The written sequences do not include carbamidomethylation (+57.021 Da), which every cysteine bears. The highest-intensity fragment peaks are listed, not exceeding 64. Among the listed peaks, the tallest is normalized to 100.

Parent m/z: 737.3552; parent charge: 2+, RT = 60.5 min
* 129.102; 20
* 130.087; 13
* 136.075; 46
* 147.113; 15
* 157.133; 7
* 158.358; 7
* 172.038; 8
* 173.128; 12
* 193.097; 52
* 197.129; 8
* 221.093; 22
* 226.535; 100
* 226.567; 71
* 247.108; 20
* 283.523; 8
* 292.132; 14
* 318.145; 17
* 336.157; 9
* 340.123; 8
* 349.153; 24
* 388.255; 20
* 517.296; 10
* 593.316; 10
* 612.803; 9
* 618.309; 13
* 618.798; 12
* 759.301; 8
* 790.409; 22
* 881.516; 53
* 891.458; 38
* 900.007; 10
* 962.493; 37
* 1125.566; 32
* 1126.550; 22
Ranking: {"GYQYATCLEGALK": 0.99}
PTMs: only the fixed ones
Molecular formula: C65H100N16O21S
Precursor error: -0.8 ppm
Matched intensity: 52%
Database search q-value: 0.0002
Observed mass: 1472.696 Da
Residues the ladder does not order: G1-Y2, C7-L8, G10-L12
Assignments:
129.102,y1-H2O
130.087,y1-NH3
136.075,Y immonium
147.113,y1
193.097,a2
221.093,b2
318.145,int YAT-H2O
336.157,int YAT
349.153,b3
388.255,y4
517.296,y5
618.309,y11-H2O++
618.798,y11-NH3++
790.409,y7
891.458,y8
962.493,y9
1125.566,y10

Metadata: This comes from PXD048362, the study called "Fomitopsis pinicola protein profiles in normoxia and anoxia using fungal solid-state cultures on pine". The sample is from Fomitopsis pinicola. Protease used: trypsin. Acquired on Orbitrap Exploris 480.